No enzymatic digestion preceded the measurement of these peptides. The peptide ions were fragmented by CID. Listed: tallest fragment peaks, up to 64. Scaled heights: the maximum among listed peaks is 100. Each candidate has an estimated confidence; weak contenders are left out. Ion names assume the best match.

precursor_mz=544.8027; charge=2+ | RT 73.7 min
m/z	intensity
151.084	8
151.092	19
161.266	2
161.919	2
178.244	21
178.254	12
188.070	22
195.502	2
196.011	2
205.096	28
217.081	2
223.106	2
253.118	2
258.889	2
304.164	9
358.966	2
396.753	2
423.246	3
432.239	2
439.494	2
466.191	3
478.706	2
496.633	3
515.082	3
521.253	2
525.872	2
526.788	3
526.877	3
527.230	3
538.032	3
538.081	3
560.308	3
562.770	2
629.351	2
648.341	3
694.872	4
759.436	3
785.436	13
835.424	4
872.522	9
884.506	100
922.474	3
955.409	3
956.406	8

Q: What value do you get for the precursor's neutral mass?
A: By the relation M = (m/z − 1.00728) × 2, M is 1087.591 Da.

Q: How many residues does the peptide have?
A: Peptide length = 9 residues.

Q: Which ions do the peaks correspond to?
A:
205.096,y1
304.164,y2
759.436,y6
872.522,y7
217.081,b2
785.436,b7
884.506,b8

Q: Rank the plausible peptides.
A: SEIKDVLVW - 0.99

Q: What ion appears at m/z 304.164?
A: m/z 304.164 is assigned as y2, that is, the last 2 residues (VW), charge 1+.